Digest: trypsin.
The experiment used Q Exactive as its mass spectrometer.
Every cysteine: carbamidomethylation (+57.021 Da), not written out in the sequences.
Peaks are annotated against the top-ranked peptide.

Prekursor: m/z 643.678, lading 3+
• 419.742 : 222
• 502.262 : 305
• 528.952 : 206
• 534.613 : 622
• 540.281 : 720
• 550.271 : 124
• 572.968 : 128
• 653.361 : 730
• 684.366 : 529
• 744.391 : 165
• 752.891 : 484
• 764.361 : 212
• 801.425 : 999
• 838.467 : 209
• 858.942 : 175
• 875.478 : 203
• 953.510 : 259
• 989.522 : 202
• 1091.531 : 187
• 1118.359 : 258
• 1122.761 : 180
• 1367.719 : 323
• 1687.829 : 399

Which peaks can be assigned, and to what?
| m/z | ion |
|---|---|
| 540.281 | y4 |
| 653.361 | y5 +I |
| 838.467 | y7 +GK |
| 419.742 | y7++ |
| 953.510 | y8 +D |
| 1367.719 | y12 |
| 684.366 | y12++ |
| 752.891 | y13++ +H |
| 801.425 | y14++ +P |
| 534.613 | y14+++ |
| 858.942 | y15++ +D |
| 1091.531 | b10 |
| 744.391 | b7-H2O |

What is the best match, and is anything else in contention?
VIDPHTVDVDGKIYTTR (very high, 99%)